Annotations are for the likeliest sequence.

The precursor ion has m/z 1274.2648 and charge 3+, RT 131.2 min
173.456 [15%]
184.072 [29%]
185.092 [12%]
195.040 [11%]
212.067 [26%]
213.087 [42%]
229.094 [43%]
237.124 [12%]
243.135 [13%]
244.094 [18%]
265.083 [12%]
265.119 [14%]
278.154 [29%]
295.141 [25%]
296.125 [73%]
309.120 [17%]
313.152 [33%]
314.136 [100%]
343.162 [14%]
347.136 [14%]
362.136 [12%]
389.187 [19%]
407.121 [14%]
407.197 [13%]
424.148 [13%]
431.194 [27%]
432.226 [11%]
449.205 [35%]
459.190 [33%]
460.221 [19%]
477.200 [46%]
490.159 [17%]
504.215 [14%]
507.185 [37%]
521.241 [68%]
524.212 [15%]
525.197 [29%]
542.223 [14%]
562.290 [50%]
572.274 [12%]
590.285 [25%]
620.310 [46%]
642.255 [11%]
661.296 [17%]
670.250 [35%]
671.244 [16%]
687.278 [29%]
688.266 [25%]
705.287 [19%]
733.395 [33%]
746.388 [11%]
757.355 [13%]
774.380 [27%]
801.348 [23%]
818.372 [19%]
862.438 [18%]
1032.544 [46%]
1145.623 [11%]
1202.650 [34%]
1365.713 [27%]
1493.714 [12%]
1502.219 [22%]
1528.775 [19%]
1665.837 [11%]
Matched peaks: y2 +MK = 278.154, y3 +E = 407.197, y4 +N = 521.241, y5 +V = 620.310, y6 +I = 733.395, y7 +E = 862.438, y9 +GL = 1032.544, y10 +I = 1145.623, y11 +G = 1202.650, y12 +Y = 1365.713, y13 +Y = 1528.775, y14 +H = 1665.837, y26^2 = 1502.219, b2 +NN = 229.094, b5 +PDT = 542.223, b6 +Y = 705.287, b7 +L = 818.372, y3-18 = 389.187, y4-17 = 504.215, y26-17^2 = 1493.714, b2-17 = 212.067, b3-17 = 309.120, b4-17 = 424.148, b5-18 = 524.212, b5-17 = 525.197, b6-18 = 687.278, b6-17 = 688.266, b7-17 = 801.348, int. PS = 185.092, int. PD = 213.087, int. TY-28 = 237.124, int. LE = 243.135, int. NE = 244.094, int. TY = 265.119, int. PSQ-18 = 295.141, int. PDT-18 = 296.125, int. PSQ = 313.152, int. PDT = 314.136, int. VNE = 343.162, int. PSQF = 460.221, int. PDTY = 477.200, int. PDTYL = 590.285, int. PSQFSN = 661.296
Likeliest peptide: NNPDTYLPSQFSNLYNSEAHYYGIGLEIVNEMK, near certain
Mods: none
Formula: C171H250N42O56S
Precursor mass error: -0.0 ppm
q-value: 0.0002
From protein: Pyridoxal-phosphate dependent protein (srpG2, D5RAF5)
Position in protein: 138-170
Protein's organism: Fusobacterium nucleatum
Order not fixed by the main ion series: P3-T5, P8-A19, G25-L26, M32-K33

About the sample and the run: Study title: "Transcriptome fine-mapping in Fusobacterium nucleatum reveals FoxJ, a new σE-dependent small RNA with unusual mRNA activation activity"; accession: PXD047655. The analysed material came from Fusobacterium nucleatum subsp. nucleatum ATCC 23726. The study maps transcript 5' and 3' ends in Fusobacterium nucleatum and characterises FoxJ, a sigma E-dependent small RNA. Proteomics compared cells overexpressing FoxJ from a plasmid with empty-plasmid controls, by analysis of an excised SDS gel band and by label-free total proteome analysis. The sample: strain: ATCC 23726; material: cells; genome: NZ_CP028109.1. Protease: trypsin. Acquisition: HCD on Orbitrap Fusion.